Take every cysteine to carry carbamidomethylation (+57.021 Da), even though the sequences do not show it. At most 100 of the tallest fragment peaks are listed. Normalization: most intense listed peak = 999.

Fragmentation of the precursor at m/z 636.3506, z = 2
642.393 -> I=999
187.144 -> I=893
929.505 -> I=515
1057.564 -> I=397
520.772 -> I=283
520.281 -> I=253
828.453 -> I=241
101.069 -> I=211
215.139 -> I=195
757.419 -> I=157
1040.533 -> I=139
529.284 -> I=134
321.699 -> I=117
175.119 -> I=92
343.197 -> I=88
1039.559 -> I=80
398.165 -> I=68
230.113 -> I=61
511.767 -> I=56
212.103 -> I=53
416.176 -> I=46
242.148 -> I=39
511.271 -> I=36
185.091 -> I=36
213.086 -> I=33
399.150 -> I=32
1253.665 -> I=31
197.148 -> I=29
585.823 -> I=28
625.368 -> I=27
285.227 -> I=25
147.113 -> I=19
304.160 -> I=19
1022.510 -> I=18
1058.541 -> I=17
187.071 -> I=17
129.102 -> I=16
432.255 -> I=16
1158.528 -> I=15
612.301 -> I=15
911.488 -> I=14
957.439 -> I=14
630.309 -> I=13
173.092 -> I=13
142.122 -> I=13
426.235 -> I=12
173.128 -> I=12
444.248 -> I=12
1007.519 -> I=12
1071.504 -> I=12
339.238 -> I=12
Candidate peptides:
1. TIQTADPLKER (prob. 99%)
Monoisotopic mass: 1270.6881 Da; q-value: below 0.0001; Source protein: 6-phosphofructo-2-kinase domain-containing protein (SMACR_03247, A0A8S9A1F6); Protein positions: 337-347; Protein's organism: Sordaria macrospora; Observed mass: 1270.687 Da
Marked peaks:
173.092	int(TA)
175.119	y1
185.091	int(DP-CO)
187.071	int(AD)
187.144	a2
212.103	int(QT-H2O)
213.086	int(DP)
215.139	b2
230.113	int(QT)
242.148	int(IQ)
304.160	y2
321.699	y5²⁺
339.238	int(PLK)
343.197	b3
416.176	int(QTAD)
426.235	b4-H2O
432.255	y3
444.248	b4
520.281	y9-H2O²⁺
520.772	y9-NH3²⁺
529.284	y9²⁺
585.823	y10²⁺
612.301	b6-H2O
625.368	y5-NH3
630.309	b6
642.393	y5
757.419	y6
828.453	y7
911.488	y8-H2O
929.505	y8
1039.559	y9-H2O
1040.533	y9-NH3
1057.564	y9

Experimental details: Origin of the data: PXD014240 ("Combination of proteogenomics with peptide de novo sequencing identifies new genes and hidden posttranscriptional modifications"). Organism: Sordaria macrospora. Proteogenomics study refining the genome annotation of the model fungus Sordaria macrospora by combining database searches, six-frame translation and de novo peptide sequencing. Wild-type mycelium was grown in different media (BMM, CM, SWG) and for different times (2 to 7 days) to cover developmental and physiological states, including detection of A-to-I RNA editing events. Sample conditions: strain: R19027 (wild type); genotype: wild type; genome: PRJNA391581; material: mycelium; time: 7 days; medium: BMM liquid medium; method: trypsin digestion, pH 8. Peptides were produced with trypsin as the protease.